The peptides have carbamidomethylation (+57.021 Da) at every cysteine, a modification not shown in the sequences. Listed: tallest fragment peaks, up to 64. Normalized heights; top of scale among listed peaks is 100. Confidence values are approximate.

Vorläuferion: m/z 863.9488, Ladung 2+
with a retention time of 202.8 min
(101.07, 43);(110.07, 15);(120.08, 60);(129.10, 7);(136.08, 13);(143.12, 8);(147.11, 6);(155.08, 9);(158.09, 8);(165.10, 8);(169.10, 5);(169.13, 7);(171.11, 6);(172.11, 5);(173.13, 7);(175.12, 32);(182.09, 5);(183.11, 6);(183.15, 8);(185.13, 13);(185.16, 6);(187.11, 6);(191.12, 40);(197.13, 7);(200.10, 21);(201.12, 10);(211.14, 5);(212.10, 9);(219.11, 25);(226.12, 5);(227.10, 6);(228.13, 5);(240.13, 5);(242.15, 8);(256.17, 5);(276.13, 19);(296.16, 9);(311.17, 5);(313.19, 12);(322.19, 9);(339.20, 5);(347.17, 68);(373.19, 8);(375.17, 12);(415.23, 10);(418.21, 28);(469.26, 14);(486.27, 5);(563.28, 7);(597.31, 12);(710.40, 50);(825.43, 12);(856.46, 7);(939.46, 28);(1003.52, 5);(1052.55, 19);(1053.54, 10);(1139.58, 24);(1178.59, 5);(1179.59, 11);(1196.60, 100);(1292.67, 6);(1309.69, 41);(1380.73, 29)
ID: AFQALGSLNDLQFFR
Conf.: 0.99
Could also be: -
Modifications: none | Calculated mass: 1725.8839 Da | Explained intensity: 77% | Protein match: Zinc-alpha-2-glycoprotein (AZGP1, P25311)
Explained peaks:
  1196.60 y_10
  347.17 b_3
  120.08 imm(F)
  710.40 y_5
  101.07 imm(Q)
  1309.69 y_11
  191.12 a_2
  175.12 y_1
  1380.73 y_12
  418.21 b_4
  939.46 y_7
  219.11 b_2
  1139.58 y_9
  200.10 int(QA)
  276.13 int(FQ)
  1052.55 y_8
  469.26 y_3
  185.13 int(AL)
  597.31 y_4
  825.43 y_6
  313.19 int(QAL)
  201.12 int(SL)
  322.19 y_2
  242.15 int(LQ)
  158.09 y_1-NH3
  143.12 int(LG-CO)
  173.13 int(SL-CO)
  183.11 int(SL-H2O)
  1292.67 y_11-NH3
  171.11 int(LG)
  1178.59 y_10-H2O
  172.11 int(QA-CO)
  228.13 int(LN)

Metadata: The biological material was derived from Homo sapiens. Fragmentation type: HCD.